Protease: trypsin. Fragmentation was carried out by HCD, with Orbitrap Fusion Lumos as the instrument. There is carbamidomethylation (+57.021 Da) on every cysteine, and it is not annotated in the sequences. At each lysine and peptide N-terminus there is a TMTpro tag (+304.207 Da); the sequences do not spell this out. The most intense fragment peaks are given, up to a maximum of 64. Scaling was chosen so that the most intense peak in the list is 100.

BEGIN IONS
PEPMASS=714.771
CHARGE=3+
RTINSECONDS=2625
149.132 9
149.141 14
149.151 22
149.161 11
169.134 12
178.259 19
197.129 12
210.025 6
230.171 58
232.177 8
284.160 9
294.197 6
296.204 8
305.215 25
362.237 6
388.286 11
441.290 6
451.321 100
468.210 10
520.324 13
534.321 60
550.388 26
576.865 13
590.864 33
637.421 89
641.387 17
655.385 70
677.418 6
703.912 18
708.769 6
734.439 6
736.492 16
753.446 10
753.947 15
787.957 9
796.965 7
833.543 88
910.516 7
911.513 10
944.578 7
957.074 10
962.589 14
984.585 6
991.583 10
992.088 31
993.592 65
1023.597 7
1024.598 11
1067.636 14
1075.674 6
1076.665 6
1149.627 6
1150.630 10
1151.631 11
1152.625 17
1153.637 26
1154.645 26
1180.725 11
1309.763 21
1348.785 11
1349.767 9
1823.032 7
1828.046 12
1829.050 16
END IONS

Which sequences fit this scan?
GKSGEIEPVSVK
Confidence in the match: 0.99

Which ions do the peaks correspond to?
451.321  y1
637.421  y3
833.543  y5
655.385  b7^2
534.321  b5^2
590.864  b6^2
550.388  y2
305.215  intact tag
1309.763  b7
703.912  b8^2
736.492  y4
753.947  b9^2 isotope
1067.636  b5
962.589  y6
197.129  int(PV)
169.134  int(PV-28)
1180.725  b6
753.446  b9^2
284.160  int(PVS)
787.957  b10-18^2
944.578  y6-18
796.965  b10^2
708.769  precursor-18^3
441.290  b3^2
362.237  b1
1075.674  y7

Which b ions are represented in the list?
b1, b3, b5, b6, b7, b8, b9 and b10.

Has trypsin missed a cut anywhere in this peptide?
1 found, after K2.

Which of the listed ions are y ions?
y1, y2, y3, y4, y5, y6 and y7.